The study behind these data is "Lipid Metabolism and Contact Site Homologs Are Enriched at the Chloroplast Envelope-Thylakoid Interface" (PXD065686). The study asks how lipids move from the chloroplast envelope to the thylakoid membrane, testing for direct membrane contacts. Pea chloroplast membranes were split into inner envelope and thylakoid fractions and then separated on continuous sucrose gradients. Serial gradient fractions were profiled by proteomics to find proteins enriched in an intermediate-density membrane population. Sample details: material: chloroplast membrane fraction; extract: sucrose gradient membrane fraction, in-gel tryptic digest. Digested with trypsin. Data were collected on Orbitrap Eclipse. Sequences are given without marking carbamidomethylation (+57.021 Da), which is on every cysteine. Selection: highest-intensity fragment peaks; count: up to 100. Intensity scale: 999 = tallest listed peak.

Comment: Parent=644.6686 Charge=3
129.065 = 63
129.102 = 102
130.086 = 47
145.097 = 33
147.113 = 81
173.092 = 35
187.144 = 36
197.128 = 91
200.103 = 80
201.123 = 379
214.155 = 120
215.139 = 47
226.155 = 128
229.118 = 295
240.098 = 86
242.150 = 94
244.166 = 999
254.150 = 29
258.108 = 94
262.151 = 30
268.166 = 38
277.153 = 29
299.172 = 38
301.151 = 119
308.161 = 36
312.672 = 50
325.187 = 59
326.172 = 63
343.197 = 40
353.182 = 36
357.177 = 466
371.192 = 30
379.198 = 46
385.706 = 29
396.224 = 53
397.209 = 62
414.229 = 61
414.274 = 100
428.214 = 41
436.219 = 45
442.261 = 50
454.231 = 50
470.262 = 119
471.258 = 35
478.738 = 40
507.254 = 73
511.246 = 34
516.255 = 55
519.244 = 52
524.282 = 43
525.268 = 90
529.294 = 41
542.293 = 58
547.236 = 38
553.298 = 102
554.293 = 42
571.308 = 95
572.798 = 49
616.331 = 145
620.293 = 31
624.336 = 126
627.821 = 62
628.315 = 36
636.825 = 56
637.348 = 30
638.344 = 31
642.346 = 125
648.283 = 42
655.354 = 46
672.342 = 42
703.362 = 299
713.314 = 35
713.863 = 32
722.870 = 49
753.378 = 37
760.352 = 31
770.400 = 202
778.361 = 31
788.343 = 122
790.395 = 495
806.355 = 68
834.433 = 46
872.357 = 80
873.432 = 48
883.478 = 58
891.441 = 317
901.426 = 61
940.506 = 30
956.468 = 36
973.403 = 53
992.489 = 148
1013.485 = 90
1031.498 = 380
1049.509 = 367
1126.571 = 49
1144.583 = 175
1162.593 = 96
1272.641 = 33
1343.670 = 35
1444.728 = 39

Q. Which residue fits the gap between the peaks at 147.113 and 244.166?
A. The observed gap, 97.053, agrees with the residue mass of proline (P), 97.053.

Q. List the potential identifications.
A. VEQITAQLGTTSSSDGIPK (99%)

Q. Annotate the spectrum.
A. y1-H2O at 129.10, y1-NH3 at 130.09, int TA-CO at 145.10, y1 at 147.11, int TA at 173.09, int IT-CO at 187.14, int IT-H2O at 197.13, int AQ at 200.10, a2 at 201.12, int QI-CO at 214.16, int IT at 215.14, y2-H2O at 226.16, b2 at 229.12, int EQ-H2O at 240.10, int QI at 242.15, y2 at 244.17, int EQ at 258.11, int GIP at 268.17, int QLG at 299.17, int TAQ at 301.15, int QIT-H2O at 325.19, int QIT at 343.20, int EQI-H2O at 353.18, b3 at 357.18, int EQI at 371.19, y4 at 414.27, b4 at 470.26, y11-H2O^2 at 516.26, y5 at 529.29, b5-H2O at 553.30, b5 at 571.31, y12-H2O^2 at 572.80, y6 at 616.33, b6-H2O at 624.34, y13-H2O^2 at 636.83, b6 at 642.35, y14-H2O^2 at 672.34, y7 at 703.36, y15-H2O^2 at 722.87, b7-NH3 at 753.38, b7 at 770.40, y8 at 790.40, y9-H2O at 873.43, y9 at 891.44, b9 at 940.51, y10 at 992.49, y11-H2O at 1031.50, y11 at 1049.51, y12-H2O at 1144.58, y12 at 1162.59, y13-H2O at 1272.64, y14-H2O at 1343.67, y15-H2O at 1444.73

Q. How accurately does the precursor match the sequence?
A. We calculate m/z 644.6689, so the error is -0.4 ppm.

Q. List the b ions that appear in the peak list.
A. b2, b3, b4, b5, b6, b7 and b9.